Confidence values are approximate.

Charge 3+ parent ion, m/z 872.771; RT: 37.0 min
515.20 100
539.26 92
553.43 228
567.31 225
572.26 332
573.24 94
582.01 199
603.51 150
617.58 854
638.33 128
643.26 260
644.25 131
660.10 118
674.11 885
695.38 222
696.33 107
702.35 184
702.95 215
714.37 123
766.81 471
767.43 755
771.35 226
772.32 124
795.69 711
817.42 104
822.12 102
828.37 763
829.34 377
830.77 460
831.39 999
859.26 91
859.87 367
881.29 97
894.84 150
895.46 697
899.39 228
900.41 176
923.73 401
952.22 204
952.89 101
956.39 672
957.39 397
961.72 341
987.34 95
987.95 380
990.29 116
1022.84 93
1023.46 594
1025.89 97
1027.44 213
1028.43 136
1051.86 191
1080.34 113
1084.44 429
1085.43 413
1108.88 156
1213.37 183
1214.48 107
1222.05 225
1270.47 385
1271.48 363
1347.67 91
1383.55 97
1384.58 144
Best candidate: [+229.1629]-SLHAGPPSEGALGEGAGAGGAAGGGPER, 99%
Modifications: a TMT 6/10/11-plex tag on the N-terminus | Monoisotopic mass: 2615.2891 Da | Explained intensity: 75% | Backbone bonds with an ion: 20 of 27 | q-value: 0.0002 | Source protein: Protein strawberry notch homolog 2 (SBNO2, Q9Y2G9) | Organism: Homo sapiens | Measured neutral mass: 2615.291 Da
Interpreted peaks: 515.20 (y5), 539.26 (a3), 553.43 (b9++), 567.31 (b3), 572.26 (y6), 573.24 (y6 M+1), 582.01 (b10++), 617.58 (b11++), 638.33 (b4), 643.26 (y7), 644.25 (y7 M+1), 674.11 (b12++), 695.38 (b5), 702.35 (b13++), 714.37 (y8), 766.81 (b14++), 771.35 (y9), 772.32 (y9 M+1), 795.69 (b15++), 822.12 (b16-H2O++), 828.37 (y10), 829.34 (y10 M+1), 831.39 (b16++), 859.87 (b17++), 894.84 (b18++), 899.39 (y11), 923.73 (b19++), 952.22 (b20++), 956.39 (y12), 957.39 (y12 M+1), 961.72 (y23++), 987.95 (b21++), 1023.46 (b22++), 1025.89 (y25++), 1027.44 (y13), 1028.43 (y13 M+1), 1080.34 (b24++), 1084.44 (y14), 1222.05 (b27++), 1270.47 (y16), 1271.48 (y16 M+1), 1383.55 (y17)

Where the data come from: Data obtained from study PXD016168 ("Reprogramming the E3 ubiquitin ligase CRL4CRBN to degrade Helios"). Sample organism: Homo sapiens. Experimental condition: run type: fraction series; strain: Jurkat; material: cells; health: T-cell acute lymphoblastic leukemia cell line; time: 4 hours; tmt channels: vehicle (DMSO) x3, ALV1 1 µM, ALV2 1 µM; fraction: 1. Proteins were proteolysed with trypsin. The spectra come from Orbitrap Fusion Lumos, and fragmentation was by CID. Low-resolution MS/MS; allow 0.5 m/z on fragment masses.